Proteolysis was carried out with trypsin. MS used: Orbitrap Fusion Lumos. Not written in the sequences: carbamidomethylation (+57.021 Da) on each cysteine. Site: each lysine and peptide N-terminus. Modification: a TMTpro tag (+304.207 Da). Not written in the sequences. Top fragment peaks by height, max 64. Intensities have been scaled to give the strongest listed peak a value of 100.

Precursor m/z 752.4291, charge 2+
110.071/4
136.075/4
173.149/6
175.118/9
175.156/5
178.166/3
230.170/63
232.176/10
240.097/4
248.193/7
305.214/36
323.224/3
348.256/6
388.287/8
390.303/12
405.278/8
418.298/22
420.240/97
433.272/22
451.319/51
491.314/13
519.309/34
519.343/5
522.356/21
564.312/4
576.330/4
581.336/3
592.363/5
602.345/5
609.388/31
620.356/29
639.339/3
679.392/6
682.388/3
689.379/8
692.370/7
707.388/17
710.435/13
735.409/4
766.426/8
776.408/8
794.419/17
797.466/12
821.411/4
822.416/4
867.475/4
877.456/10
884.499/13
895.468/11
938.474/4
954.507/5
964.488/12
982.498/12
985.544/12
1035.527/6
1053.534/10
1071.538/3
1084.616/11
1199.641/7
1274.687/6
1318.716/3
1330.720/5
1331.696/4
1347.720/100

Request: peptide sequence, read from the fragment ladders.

The precursor sits at m/z 752.4291 with charge 2+, so the neutral mass is 1502.844 Da.

Beginning at water plus a proton (19.018), read the y ions from the C-terminus:
y1 451.319: +432.301 = K(+304.21)
y2 522.356: +71.037 = A
y3 609.388: +87.032 = S
y4 710.435: +101.047 = T
y5 797.466: +87.031 = S
y6 884.499: +87.033 = S
y7 985.544: +101.045 = T
y8 1084.616: +99.072 = V
What is left from the last y ion to MH+: 419.23 = D with the terminal +304.21

b ions, from the N-terminus, starting at a proton (1.007):
b1 420.240: +419.233 = D with the terminal +304.21
b2 519.309: +99.069 = V
b3 620.356: +101.047 = T
b4 707.388: +87.032 = S
b5 794.419: +87.031 = S
b6 895.468: +101.049 = T
b7 982.498: +87.030 = S
b8 1053.534: +71.036 = A
Remainder from the last b ion to MH+ minus water: 432.31 = K(+304.21)

Peptide match DVTSSTSAK; calc. mass 1502.844 Da.

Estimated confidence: 99%
Fragment matches:
305.214,tag ion
420.240,b1
451.319,y1
491.314,a2
519.309,b2
522.356,y2
592.363,a3
602.345,b3-H2O
609.388,y3
620.356,b3
679.392,a4
689.379,b4-H2O
707.388,b4
710.435,y4
766.426,a5
776.408,b5-H2O
794.419,b5
797.466,y5
867.475,y6-NH3
877.456,b6-H2O
884.499,y6
895.468,b6
954.507,a7
964.488,b7-H2O
982.498,b7
985.544,y7
1035.527,b8-H2O
1053.534,b8
1084.616,y8